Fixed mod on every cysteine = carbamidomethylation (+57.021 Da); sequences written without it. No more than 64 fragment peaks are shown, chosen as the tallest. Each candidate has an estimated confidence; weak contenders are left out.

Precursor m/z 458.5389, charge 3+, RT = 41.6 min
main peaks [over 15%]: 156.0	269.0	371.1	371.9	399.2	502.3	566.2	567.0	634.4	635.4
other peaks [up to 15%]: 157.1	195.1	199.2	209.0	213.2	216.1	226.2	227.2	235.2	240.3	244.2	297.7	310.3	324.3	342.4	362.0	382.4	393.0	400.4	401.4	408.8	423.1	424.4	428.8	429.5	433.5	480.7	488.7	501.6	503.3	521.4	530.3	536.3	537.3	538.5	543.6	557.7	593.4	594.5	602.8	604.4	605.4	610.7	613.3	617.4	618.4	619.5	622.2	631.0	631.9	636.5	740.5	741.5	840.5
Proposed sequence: NEKFDFGHWGH
Certainty: secure, 99%
PTMs: none; Monoisotopic mass: 1372.5949 Da; Error: -0.0 ppm; Matched intensity: 42%; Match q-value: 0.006; Observed mass: 1372.595 Da; Peptide ends: one end was not made by the enzyme
Matched peaks: 156.0 (y1+); 213.2 (y2+); 226.2 (b2-H2O+); 244.2 (b2+); 269.0 (y4++); 371.1 (y6++); 399.2 (y3+); 536.3 (y4+); 566.2 (y9++); 593.4 (y5+); 617.4 (b5-NH3+); 634.4 (b5+); 740.5 (y6+)

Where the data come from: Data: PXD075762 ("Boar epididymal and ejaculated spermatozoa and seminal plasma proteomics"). Organism of origin: Sus scrofa domesticus. Conditions of this sample: strain: Pietrain; material: ejaculated spermatozoa; health: mature fertile; fraction: gel band 19; extract: SDS extraction, SDS-PAGE in-gel tryptic digest. The proteins were cleaved with trypsin. Fragmentation by CID; spectra measured on LTQ Orbitrap Velos. Expect fragment mass errors of up to 0.5 m/z.